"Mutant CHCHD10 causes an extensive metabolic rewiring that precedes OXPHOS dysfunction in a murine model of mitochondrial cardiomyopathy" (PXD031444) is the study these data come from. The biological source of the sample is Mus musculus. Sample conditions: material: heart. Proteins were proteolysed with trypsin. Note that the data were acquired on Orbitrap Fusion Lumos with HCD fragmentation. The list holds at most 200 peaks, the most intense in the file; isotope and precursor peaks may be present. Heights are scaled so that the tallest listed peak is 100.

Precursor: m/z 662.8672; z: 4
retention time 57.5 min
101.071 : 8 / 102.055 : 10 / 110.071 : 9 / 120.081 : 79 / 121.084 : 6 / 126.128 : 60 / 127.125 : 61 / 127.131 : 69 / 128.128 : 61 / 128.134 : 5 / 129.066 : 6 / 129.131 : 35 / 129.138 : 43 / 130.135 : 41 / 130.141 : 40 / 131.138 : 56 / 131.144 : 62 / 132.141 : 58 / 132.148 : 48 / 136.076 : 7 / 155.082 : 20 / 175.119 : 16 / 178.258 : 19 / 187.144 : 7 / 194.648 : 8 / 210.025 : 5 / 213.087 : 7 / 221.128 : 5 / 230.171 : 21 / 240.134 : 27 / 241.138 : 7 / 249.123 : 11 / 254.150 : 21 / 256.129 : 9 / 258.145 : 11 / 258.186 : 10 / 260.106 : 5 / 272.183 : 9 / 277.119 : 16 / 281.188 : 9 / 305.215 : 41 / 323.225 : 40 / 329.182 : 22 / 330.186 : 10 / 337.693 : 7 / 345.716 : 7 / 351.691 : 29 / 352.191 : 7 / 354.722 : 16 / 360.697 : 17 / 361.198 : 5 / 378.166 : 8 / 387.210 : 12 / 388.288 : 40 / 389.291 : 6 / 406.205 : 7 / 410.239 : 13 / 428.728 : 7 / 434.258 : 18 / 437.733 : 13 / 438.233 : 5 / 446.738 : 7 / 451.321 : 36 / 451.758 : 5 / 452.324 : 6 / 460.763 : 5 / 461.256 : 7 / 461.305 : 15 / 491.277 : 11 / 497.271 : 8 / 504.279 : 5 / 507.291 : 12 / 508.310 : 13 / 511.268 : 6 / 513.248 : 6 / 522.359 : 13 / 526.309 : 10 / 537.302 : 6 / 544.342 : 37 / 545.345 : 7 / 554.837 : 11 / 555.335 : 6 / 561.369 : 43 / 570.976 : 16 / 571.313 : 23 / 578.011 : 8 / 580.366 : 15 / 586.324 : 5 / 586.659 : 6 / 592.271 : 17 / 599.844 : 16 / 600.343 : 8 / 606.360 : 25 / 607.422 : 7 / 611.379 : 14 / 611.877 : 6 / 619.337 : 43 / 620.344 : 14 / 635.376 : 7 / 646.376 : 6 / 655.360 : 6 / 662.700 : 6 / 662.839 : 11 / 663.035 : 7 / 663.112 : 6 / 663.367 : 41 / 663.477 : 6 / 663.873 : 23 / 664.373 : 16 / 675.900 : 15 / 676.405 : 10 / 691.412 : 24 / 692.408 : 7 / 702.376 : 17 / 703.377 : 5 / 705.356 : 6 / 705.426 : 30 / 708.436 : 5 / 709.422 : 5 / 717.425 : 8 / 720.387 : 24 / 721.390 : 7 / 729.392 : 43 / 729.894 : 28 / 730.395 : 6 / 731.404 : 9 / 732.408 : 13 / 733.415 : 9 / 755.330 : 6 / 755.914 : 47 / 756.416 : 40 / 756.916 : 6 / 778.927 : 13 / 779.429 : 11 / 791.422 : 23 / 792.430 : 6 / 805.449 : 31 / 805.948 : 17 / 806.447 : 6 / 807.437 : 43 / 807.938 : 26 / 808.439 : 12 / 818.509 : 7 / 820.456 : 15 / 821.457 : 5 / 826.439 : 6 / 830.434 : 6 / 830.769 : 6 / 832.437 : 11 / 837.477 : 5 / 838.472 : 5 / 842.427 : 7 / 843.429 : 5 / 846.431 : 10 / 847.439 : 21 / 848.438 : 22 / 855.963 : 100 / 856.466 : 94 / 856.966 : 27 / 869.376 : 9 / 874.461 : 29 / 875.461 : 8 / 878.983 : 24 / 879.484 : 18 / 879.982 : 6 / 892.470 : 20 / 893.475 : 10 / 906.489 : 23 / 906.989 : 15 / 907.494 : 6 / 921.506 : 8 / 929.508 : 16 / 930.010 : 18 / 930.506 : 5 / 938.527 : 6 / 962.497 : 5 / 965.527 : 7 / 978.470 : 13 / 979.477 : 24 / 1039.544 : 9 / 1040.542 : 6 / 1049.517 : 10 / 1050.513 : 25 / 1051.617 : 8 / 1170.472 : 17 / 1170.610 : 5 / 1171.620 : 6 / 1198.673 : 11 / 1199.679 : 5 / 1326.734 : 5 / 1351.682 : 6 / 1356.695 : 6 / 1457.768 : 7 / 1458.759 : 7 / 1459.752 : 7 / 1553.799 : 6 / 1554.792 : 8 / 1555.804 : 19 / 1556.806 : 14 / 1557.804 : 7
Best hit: QK[TMTpro]FETPGVMQFSVEEK[TMTpro]R
Match probability: 99%
Lower-ranked matches: nothing close
Theoretical neutral mass: 2647.4289 Da
Bonds covered: 13 of 16
Species: Mus musculus
Stretches of unproven order: Q1-K2, S12-V13
Ions assigned:
101.071: a1
102.055: imm E
120.081: imm F
121.084: imm F+i
126.128: tag reporter
127.125: tag reporter
127.131: tag reporter
128.128: tag reporter
128.134: tag reporter
129.131: tag reporter
129.138: tag reporter
130.135: tag reporter
130.141: tag reporter
131.138: tag reporter
131.144: tag reporter
132.141: tag reporter
132.148: tag reporter
175.119: y1
254.150: internal-PGV
256.129: internal-TPG
272.183: b2-H2O^2
281.188: b2^2
305.215: cleaved tag
345.716: b3-H2O^2
354.722: b3^2
378.166: internal-FET
410.239: b4-H2O^2
460.763: b5-H2O^2
461.256: b5-NH3^2
513.248: internal-PGVMQ
526.309: y6^2
544.342: b2-NH3
545.345: b2-NH3+i
561.369: b2
570.976: y12^3
571.313: y12^3+i
599.844: y7^2
600.343: y7^2+i
607.422: y2
655.360: y8-NH3^2
691.412: b3-NH3
708.436: b3
709.422: internal-K[TMTpro]FE
720.387: y9-H2O^2
729.392: y9^2
729.894: y9^2+i
730.395: y9^2+2i
778.927: y10^2
779.429: y10^2+i
807.437: y11^2
807.938: y11^2+i
808.439: y11^2+2i
820.456: b4-NH3
821.457: b4-NH3+i
837.477: b4
855.963: y12^2
856.466: y12^2+i
856.966: y12^2+2i
892.470: b13^2
906.489: y13^2
906.989: y13^2+i
907.494: y13^2+2i
921.506: b5-NH3
938.527: b5
962.497: y14-NH3^2
1051.617: y6
1198.673: y7
1199.679: y7+i
1326.734: y8
1457.768: y9
1458.759: y9+i
1459.752: y9+2i